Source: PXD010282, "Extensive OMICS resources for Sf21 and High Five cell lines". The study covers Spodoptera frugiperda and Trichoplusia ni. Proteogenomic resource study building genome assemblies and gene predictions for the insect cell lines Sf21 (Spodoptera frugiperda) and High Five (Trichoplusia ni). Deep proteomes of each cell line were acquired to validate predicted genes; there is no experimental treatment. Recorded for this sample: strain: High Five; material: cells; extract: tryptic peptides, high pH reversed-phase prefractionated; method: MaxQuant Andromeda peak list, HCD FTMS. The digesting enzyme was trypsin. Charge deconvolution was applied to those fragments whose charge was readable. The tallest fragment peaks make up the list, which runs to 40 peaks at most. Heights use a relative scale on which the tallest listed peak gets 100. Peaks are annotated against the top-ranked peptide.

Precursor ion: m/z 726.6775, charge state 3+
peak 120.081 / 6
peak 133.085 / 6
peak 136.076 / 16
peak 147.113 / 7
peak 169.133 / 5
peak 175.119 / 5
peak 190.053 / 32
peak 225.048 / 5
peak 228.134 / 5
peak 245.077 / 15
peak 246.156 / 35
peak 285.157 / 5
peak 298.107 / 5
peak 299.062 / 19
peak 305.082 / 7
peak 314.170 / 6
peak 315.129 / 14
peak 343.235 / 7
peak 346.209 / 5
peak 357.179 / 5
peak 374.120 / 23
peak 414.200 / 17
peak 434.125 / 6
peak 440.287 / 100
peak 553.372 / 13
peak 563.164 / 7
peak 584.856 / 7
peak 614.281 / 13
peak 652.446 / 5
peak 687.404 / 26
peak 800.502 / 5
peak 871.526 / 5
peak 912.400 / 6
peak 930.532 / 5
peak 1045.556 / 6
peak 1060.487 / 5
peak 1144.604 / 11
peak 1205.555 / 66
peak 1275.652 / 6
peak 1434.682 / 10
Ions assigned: 136.076 (Imm-Y); 147.113 (y_1); 190.053 (b_1); 228.134 (int LGG); 305.082 (b_2); 343.235 (y_3); 357.179 (int ELGG); 374.120 (int DEE); 434.125 (b_3); 440.287 (y_4); 553.372 (y_5); 563.164 (b_4); 652.446 (y_6); 930.532 (y_8); 1045.556 (y_9); 1275.652 (y_11)
Top hit: (ac)-M(ox)DEELGGLTEDDYVLPPVK
Certainty: 99%
Formula: C95H148N20O36S; Precursor error: +1.0 ppm; Matched intensity: 45%; Cleavages seen: 12 of 18; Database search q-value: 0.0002; Source protein: Protein archease-like (LOC113492889, A0A7E5VDS6); Species: Trichoplusia ni; Residues whose order the peaks leave open: L5-L8, T9-E10, D12-Y13, P17-V18